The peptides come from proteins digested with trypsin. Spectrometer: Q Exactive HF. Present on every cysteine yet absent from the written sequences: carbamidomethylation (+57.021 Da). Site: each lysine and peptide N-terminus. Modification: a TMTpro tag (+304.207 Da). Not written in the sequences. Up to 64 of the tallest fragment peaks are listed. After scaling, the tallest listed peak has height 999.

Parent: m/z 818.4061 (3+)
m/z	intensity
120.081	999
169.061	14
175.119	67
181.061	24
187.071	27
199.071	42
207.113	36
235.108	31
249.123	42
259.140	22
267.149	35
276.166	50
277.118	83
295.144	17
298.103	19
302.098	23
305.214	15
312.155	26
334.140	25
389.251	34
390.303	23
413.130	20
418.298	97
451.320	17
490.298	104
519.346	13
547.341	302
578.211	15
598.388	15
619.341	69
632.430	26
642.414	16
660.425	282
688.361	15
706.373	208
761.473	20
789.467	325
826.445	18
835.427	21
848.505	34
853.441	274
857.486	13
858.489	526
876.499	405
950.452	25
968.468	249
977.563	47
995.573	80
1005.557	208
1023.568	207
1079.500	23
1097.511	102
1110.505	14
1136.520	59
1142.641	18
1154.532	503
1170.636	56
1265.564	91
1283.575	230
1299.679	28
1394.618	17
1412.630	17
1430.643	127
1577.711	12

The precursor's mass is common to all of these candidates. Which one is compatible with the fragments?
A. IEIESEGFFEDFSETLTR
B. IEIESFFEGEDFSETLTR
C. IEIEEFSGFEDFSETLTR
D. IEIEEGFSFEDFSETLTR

B
In terms of matched b and y ions, the counts are 16 for A, 21 for B, 13 for C and 13 for D.

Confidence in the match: 0.99
Ion assignments: 120.081 imm(F), 169.061 int EG-H2O, 175.119 y1, 187.071 int EG, 207.113 int SF-CO, 235.108 int SF, 249.123 int FE-CO, 259.140 y2-NH3, 267.149 int FF-CO, 276.166 y2, 277.118 int FE, 295.144 int FF, 302.098 int GED, 305.214 intact tag, 334.140 int FEG, 389.251 y3, 390.303 a1, 418.298 b1, 490.298 y4, 519.346 a2, 547.341 b2, 619.341 y5, 632.430 a3, 642.414 b3-H2O, 660.425 b3, 688.361 y6-H2O, 706.373 y6, 761.473 a4, 789.467 b4, 835.427 y7-H2O, 848.505 a5, 853.441 y7, 858.489 b5-H2O, 876.499 b5, 950.452 y8-H2O, 968.468 y8, 995.573 a6, 1005.557 b6-H2O, 1023.568 b6, 1079.500 y9-H2O, 1097.511 y9, 1136.520 y10-H2O, 1142.641 a7, 1154.532 y10, 1170.636 b7, 1265.564 y11-H2O, 1283.575 y11, 1299.679 b8, 1412.630 y12-H2O, 1430.643 y12, 1577.711 y13